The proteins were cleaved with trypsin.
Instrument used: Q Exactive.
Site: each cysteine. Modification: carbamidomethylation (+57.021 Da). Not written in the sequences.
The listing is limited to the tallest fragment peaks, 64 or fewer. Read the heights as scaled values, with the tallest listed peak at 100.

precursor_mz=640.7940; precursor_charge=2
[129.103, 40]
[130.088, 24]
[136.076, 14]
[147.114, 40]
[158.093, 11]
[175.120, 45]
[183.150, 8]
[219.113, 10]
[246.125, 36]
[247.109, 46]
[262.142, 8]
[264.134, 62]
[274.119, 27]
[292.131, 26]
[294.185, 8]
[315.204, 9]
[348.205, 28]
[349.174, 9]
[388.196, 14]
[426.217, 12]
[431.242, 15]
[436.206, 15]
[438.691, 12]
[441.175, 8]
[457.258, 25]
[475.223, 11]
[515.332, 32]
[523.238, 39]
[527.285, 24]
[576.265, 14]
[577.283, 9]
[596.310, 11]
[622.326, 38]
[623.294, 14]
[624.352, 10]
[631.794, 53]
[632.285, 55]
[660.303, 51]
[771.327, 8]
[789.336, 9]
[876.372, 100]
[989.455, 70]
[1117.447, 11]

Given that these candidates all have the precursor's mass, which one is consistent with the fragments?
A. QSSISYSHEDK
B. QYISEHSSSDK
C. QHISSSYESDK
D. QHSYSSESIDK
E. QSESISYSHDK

Final answer: B, QYISEHSSSDK. b and y ions matched: 2 for A, 11 for B, 3 for C, 2 for D and 3 for E.

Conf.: 99%
Fragment ions:
129.103  y1-H2O
130.088  y1-NH3
136.076  imm Y
147.114  y1
262.142  y2
264.134  a2
274.119  b2-H2O
292.131  b2
349.174  y3
436.206  y4
438.691  y8 2+
441.175  internal SEHS
475.223  b4-NH3
523.238  y5
631.794  prec-H2O 2+
632.285  prec-NH3 2+
660.303  y6
771.327  y7-H2O
789.336  y7
876.372  y8
989.455  y9
1117.447  b10-NH3